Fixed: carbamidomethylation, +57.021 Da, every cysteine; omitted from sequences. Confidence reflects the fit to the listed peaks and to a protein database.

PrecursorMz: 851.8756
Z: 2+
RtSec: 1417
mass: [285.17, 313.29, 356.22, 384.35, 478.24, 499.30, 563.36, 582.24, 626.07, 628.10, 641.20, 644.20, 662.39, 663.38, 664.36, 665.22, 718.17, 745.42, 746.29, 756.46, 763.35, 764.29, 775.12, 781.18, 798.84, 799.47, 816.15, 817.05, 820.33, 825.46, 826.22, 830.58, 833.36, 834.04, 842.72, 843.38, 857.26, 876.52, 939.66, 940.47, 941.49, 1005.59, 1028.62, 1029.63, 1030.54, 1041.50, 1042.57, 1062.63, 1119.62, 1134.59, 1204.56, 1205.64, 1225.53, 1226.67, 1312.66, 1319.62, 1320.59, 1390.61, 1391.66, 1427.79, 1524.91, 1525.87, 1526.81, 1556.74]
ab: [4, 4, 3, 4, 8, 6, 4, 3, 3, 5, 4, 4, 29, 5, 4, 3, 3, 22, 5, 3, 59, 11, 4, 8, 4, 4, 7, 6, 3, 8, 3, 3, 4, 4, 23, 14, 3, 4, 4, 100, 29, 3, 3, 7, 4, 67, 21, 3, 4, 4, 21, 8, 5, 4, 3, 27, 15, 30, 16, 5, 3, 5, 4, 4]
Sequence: AAAVADYTPSDYSDEK
Conf.: almost certain, 99%
Monoisotopic mass: 1701.7370 Da
Precursor error: -0.2 ppm
Intensity explained: 82%
Cleavages seen: 13 of 15
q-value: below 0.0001
Precursor neutral mass: 1701.737 Da
Order not fixed by the main ion series: A3-V4
What each peak is:
478.24,y4+
641.20,y5+ +Y
756.46,y6+ +D
843.38,y7+ +S
940.47,y8+ +P
1041.50,y9+ +T
1204.56,y10+ +Y
1319.62,y11+ +D
1390.61,y12+ +A
781.18,y14++ +AV
313.29,b4+
384.35,b5+ +A
499.30,b6+ +D
662.39,b7+ +Y
763.35,b8+ +T
1062.63,b11+ +PSD
1225.53,b12+ +Y
1312.66,b13+ +S
1427.79,b14+ +D
1556.74,b15+ +E
825.46,y7-H2O+
285.17,a4+
356.22,a5+
745.42,b8-H2O+ or y13++
842.72,p-H2O++
663.38,b7+ M+1
764.29,b8+ M+1
941.49,y8+ M+1
1042.57,y9+ M+1
1205.64,y10+ M+1
1226.67,b12+ M+1
1320.59,y11+ M+1
1391.66,y12+ M+1

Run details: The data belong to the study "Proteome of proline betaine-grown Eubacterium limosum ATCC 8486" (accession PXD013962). The sample comes from Eubacterium limosum. Conditions of this sample: strain: ATCC 8486; material: cells; medium: defined medium with 50 mM proline betaine; treatment: growth substrate proline betaine. Cleavage enzyme: trypsin. Spectra from Orbitrap Fusion. Fragments were measured at unit resolution, so match them within 0.5 m/z.